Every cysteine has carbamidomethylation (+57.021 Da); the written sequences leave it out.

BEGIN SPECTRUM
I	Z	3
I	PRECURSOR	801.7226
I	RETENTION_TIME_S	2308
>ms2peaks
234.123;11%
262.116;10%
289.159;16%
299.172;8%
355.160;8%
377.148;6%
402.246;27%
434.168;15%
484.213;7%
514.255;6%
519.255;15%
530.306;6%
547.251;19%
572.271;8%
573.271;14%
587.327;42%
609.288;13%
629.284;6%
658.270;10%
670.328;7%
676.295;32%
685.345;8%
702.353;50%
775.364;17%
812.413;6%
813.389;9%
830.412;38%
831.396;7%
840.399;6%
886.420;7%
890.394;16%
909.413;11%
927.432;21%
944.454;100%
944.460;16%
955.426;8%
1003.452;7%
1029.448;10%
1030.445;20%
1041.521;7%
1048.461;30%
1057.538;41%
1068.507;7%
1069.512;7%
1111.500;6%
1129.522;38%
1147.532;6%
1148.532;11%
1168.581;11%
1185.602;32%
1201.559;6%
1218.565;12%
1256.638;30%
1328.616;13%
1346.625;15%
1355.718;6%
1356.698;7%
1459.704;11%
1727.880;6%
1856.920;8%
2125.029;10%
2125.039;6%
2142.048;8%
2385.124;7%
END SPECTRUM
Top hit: NFDGLEVDGTVAQINQDGQLNR (confidence 0.99)
Precursor mass error: -0.1 ppm | Intensity explained: 77% | Cleavages seen: 18 of 21 | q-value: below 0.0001 | Source protein: TonB-dependent outer membrane receptor ChvT (chvT, A0A0H3CCA6) | Species: Caulobacter vibrioides
Fragment annotation: a2 = 234.123 | b2 = 262.116 | y2 = 289.159 | internal VAQ = 299.172 | b3 = 377.148 | y3 = 402.246 | b4 = 434.168 | a5 = 519.255 | y4 = 530.306 | b5 = 547.251 | y5 = 587.327 | b6 = 676.295 | y6 = 702.353 | b7 = 775.364 | y7-H2O = 812.413 | y7-NH3 = 813.389 | y7 = 830.412 | b8 = 890.394 | y8-NH3 = 927.432 | y8 = 944.454 | b10-H2O = 1030.445 | b10 = 1048.461 | y9 = 1057.538 | b11-H2O = 1129.522 | b11 = 1147.532 | y10-NH3 = 1168.581 | y10 = 1185.602 | b12 = 1218.565 | y11 = 1256.638 | b13-H2O = 1328.616 | b13 = 1346.625 | y12 = 1355.718 | b14 = 1459.704 | y16 = 1727.880 | y17 = 1856.920 | y20-NH3 = 2125.029 | y20 = 2142.048

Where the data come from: The sample was sourced from Caulobacter vibrioides NA1000. The sample: strain: NA1000; material: whole cells. Protein cleavage by trypsin. The experiment used timsTOF Pro as its mass spectrometer.